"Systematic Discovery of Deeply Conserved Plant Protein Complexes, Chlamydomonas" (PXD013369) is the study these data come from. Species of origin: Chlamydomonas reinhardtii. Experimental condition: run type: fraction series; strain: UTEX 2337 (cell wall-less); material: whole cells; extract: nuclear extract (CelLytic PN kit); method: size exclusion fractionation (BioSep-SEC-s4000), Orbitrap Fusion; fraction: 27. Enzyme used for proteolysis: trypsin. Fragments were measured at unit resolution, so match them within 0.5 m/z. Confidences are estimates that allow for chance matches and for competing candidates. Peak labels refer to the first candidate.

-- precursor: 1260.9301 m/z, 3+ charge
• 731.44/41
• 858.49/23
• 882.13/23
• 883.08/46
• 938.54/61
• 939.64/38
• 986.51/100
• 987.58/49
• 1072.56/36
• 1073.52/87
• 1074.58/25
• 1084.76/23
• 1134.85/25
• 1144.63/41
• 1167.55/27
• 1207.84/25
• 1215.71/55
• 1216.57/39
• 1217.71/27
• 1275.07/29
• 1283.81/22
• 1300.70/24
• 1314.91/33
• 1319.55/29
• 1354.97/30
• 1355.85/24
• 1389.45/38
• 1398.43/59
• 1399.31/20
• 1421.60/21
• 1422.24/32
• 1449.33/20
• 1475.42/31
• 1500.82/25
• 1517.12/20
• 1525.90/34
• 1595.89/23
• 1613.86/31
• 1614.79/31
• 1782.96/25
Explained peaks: 986.51 is y10 | 1073.52 is y11 | 1144.63 is y12 | 1215.71 is y13 | 1314.91 is y14 | 1500.82 is y16 | 1084.76 is y22²⁺ | 1475.42 is y30²⁺ | 1300.70 is b12 | 1613.86 is b15 | 1283.81 is b24²⁺ | 1319.55 is b25²⁺ | 1354.97 is b26²⁺ | 1398.43 is b27²⁺ | 1167.55 is b11-H2O | 1595.89 is b15-H2O | 1389.45 is b27-H2O²⁺ | 731.44 is y7 or b6 | 1275.07 is b24-H2O²⁺ or b24-NH3²⁺ | 1525.90 is y31²⁺ or b30²⁺ | 987.58 is y10 isotope | 1074.58 is y11 isotope | 1216.57 is y13 isotope | 1614.79 is b15 isotope
Proposed sequence: EKKDETTPAQGDNAQPAQLEEGEVAASPSAPSVDDAK
Certainty: 0.90
PTMs: none; Calculated mass: 3779.7610 Da; Mass error: +2.0 ppm; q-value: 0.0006; Species: Chlamydomonas reinhardtii; Neutral mass: 3779.768 Da; Stretches of unproven order: E1-T7, P8-D12, N13-Q15, P16-E21, G22-E23, P28-K37